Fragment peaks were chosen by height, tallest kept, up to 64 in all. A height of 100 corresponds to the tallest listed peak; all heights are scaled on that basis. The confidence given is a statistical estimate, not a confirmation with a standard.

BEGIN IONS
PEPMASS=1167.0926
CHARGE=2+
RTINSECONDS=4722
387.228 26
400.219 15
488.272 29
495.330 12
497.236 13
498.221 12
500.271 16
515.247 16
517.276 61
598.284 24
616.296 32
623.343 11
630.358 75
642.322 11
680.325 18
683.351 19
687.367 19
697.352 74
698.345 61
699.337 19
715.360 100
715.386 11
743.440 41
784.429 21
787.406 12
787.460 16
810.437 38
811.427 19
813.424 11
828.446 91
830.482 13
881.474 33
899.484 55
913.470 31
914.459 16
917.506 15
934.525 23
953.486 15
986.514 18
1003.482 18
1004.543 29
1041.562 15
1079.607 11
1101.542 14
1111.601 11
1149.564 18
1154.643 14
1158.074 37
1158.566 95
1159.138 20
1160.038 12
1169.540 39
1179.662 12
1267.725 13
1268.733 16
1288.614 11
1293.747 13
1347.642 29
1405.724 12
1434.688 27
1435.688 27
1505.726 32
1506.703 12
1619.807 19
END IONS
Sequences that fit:
1. TNLADTVLASDNNSSSLLNLDR - 99%
Precursor error: +8.6 ppm
Intensity explained: 66%
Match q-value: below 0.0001
Precursor neutral mass: 2332.171 Da
Order not shown by the fragments: T1-A4, N19-R22
Peak labels: 715.360 [b7]; 1158.566 [parent-NH3++]; 828.446 [b8]; 630.358 [y5]; 697.352 [b7-H2O]; 698.345 [b7-NH3]; 517.276 [y4]; 899.484 [b9]; 743.440 [y6]; 810.437 [b8-H2O]; 1158.074 [parent-H2O++]; 881.474 [b9-H2O]; 1505.726 [y14]; 616.296 [b6]; 1004.543 [y9]; 1347.642 [y12]; 1435.688 [y13 isotope]; 1434.688 [y13]; 598.284 [b6-H2O]; 811.427 [b8-NH3]; 687.367 [a7]; 986.514 [b10]; 515.247 [b5]; 917.506 [y8]; 400.219 [b4]; 1101.542 [b11]; 497.236 [b5-H2O]; 830.482 [y7]; 498.221 [b5-NH3]

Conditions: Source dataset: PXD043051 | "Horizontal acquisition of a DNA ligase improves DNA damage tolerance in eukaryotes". The sample originates from Adineta vaga. The sample: material: whole animal soluble protein extract. Enzyme used for proteolysis: trypsin. Acquired on timsTOF Pro.